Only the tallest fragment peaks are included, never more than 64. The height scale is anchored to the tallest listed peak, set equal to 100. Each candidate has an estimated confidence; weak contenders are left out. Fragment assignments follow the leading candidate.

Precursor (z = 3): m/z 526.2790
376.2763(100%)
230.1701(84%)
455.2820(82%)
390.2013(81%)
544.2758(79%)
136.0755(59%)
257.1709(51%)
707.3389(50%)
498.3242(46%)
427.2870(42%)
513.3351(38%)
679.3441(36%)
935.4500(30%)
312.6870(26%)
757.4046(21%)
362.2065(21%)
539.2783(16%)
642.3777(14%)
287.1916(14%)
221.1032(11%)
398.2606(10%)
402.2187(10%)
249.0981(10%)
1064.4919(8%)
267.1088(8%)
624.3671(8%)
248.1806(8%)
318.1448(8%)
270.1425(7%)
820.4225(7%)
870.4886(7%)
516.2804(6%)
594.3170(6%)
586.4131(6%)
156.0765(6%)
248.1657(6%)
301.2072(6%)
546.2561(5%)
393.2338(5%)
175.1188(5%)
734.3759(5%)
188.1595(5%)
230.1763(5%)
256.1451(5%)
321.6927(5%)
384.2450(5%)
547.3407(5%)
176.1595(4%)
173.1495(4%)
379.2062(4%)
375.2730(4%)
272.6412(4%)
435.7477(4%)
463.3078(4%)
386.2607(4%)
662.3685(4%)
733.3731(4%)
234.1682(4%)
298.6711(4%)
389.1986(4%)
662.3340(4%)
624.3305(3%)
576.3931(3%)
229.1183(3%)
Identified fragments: 376.28: y1 +K[TMT6plex], 513.34: y2 +H, 257.17: y2(2+), 642.38: y3 +E, 321.69: y3(2+), 757.40: y4 +D, 379.21: y4(2+), 870.49: y5 +L, 435.75: y5(2+), 594.32: y8(2+) +PGY, 390.20: b1 +[TMT6plex]-C[Carbamidomethyl], 544.28: b3 +PG, 707.34: b4 +Y, 820.42: b5 +L, 935.45: b6 +D, 1064.49: b7 +E, 624.37: y3-H2O, 312.69: y3-H2O(2+), 362.21: a1, 516.28: a3, 679.34: a4, 229.12: int LD, 249.10: int EH-H2O, 267.11: int EH, 318.14: int PGY, 546.26: int PGYLD, 136.08: immonium Y, 230.17: cleaved tag
Best hit: [TMT6plex]-C[Carbamidomethyl]PGYLDEHK[TMT6plex] - very strong, 99%
Monoisotopic mass: 1575.8121 Da; Error: +1.9 ppm; Matched intensity: 68%; Cleavages seen: 7 of 8; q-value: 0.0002; From protein: Vacuolar protein sorting 13 homolog A (Vps13a, A0A8I5ZVN0); Location: 933-941; Stretches of unproven order: P2-G3

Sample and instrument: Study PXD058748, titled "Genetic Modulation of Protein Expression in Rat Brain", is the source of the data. Organism of origin: Rattus norvegicus. Recorded for this sample: material: whole brain. Digestion enzyme: trypsin. Measured on Orbitrap Fusion (HCD).